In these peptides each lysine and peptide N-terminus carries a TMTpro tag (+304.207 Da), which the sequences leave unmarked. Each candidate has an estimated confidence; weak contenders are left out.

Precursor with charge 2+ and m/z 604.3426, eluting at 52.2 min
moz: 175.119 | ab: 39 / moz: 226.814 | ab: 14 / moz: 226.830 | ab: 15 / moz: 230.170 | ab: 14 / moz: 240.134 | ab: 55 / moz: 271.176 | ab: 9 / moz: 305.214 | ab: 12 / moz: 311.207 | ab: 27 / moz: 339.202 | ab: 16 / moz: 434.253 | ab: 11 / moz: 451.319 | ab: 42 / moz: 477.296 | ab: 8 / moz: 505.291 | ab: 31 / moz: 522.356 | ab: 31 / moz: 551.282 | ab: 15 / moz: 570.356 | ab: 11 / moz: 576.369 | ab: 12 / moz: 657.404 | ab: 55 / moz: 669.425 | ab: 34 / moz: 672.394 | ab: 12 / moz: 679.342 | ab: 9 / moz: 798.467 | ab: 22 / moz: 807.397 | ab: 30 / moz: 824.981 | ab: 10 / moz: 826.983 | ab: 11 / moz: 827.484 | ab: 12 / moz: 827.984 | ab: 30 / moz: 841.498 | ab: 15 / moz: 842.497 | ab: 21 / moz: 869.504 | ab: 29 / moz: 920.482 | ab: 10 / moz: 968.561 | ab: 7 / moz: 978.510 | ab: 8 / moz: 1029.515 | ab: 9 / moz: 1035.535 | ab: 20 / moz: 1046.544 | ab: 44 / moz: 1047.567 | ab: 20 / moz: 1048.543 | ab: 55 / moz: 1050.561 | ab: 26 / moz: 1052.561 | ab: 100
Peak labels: {"y6": 657.404, "y1": 175.119, "b5": 807.397, "b2": 551.282, "intact tag": 305.214, "b6": 920.482, "y2-NH3": 271.176, "b3": 679.342}
Best hit: MDQAGIIR
Assignment confidence: secure, 99%
Other candidates: n/a
Chemical formula: C45[13C]7H91N13[15N]2O15S; Precursor error: -0.7 ppm; Share of listed intensity explained: 19%; Backbone bonds with an ion: 5 of 7; Neutral mass: 1206.671 Da; Order taken from the database: M1-D2, A4-G5

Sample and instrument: Proteins were subjected to digestion with trypsin. The mass spectrometer was Orbitrap Fusion Lumos.